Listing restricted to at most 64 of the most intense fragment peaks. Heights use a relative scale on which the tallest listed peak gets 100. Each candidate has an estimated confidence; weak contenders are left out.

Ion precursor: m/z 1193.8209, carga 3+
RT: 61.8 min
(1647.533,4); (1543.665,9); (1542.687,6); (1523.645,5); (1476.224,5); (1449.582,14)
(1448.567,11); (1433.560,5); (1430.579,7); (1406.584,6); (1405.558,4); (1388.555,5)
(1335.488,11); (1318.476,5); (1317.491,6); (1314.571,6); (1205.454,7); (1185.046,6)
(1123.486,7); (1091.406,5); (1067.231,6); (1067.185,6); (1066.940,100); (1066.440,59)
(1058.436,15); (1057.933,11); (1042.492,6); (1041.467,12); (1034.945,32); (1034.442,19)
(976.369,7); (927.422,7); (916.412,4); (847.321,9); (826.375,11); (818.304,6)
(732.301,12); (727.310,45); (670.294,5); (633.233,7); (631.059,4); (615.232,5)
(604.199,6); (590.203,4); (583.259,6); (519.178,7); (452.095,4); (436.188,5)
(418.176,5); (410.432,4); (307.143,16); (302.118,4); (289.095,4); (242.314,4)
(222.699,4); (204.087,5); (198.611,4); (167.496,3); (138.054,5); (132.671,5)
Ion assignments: 307.143 = y2; 436.188 = y3; 583.259 = y4; 670.294 = y5; 727.310 = y6; 826.375 = y7; 927.422 = y8; 1041.467 = y9; 1314.571 = y11; 1542.687 = y14; 1066.440 = y19++; 633.233 = b6; 732.301 = b7; 847.321 = b8; 976.369 = b9; 1335.488 = b12; 1448.567 = b13; 418.176 = y3-H2O; 1034.442 = y19-CH4SO++; 1057.933 = y19-NH3++; 1317.491 = b12-H2O; 1318.476 = b12-NH3; 1430.579 = b13-H2O; 289.095 = int C[Carbamidomethyl]Q; 302.118 = int PGM[Oxidation]; 590.203 = int PGM[Oxidation]C[Carbamidomethyl]Q; 1034.945 = y19-CH4SO++ M+1; 1058.436 = y19-NH3++ M+1; 1066.940 = y19++ M+1; 1449.582 = b13 M+1
Matches:
1. TGAC[Carbamidomethyl]QDVDEC[Carbamidomethyl]QAIPGM[Oxidation]C[Carbamidomethyl]QGGNC[Carbamidomethyl]INTVGSFEC[Carbamidomethyl]K: 98%
Calculated mass: 3578.4299 Da
Share of listed intensity explained: 75%
Bond coverage: 16 of 31
Protein match: Fibrillin-1 (Fbn1, Q61554)
Residues: 241-272
Protein's organism: Mus musculus
Neutral mass: 3578.441 Da
Order not fixed by the main ion series: T1-D6, C10-A12, P14-Q18, G19-N21, C22-I23, C31-K32

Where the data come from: Biological source: Mus musculus. Proteolysis: trypsin. The instrument was Q Exactive, and the fragmentation method was HCD.